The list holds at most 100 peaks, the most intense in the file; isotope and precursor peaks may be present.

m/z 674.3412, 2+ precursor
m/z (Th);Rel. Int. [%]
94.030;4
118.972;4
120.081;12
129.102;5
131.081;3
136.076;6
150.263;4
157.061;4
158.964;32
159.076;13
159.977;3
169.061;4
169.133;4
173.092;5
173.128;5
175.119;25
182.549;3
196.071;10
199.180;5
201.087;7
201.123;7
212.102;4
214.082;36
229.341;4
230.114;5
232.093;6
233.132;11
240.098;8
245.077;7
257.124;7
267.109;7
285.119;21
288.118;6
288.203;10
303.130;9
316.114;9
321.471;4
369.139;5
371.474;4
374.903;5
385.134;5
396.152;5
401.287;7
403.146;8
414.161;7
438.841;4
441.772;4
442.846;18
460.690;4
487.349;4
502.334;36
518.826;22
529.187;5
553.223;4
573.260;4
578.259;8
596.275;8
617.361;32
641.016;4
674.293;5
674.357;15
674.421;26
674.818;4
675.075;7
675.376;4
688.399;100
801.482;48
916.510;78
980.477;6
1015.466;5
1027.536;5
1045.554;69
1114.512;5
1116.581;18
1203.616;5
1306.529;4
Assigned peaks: y1 +R at 175.119, y2 +I at 288.203, y3 +I at 401.287, y4 +T at 502.334, y5 +D at 617.361, y6 +A at 688.399, y7 +I at 801.482, y8 +D at 916.510, y9 +E at 1045.554, y10 +A at 1116.581, y11 +S at 1203.616, b3 +GSS at 232.093, b4 +A at 303.130, y9-H2O at 1027.536, b3-H2O at 214.082, b4-H2O at 285.119, b5-H2O at 414.161, b6-H2O at 529.187, int(SA-CO) at 131.081, int(SA) at 159.076, int(AE-CO) at 173.092, int(AE) at 201.087, int(ED) at 245.077, int(SAE) at 288.118, int(AED) at 316.114, int(SAED) at 403.146
Candidate: GSSAEDIADTIIR
How sure: very high
Other contenders: none found
Modifications: none | Calculated monoisotopic mass: 1346.6678 Da | Mass error: +0.1 ppm | Bond coverage: 11 of 12 | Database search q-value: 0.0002 | Protein: Uncharacterized protein (NCAV_1473, A0A2K5ASP9) | Location: 146-158 | Residues whose order the peaks leave open: G1-S2

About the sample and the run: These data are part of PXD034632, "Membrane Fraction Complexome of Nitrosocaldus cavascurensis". The specimen is from Candidatus Nitrosocaldus cavascurensis. Digest: trypsin. Data were collected on Q Exactive HF. Fragments with a clear isotope pattern were recalculated as singly charged ions.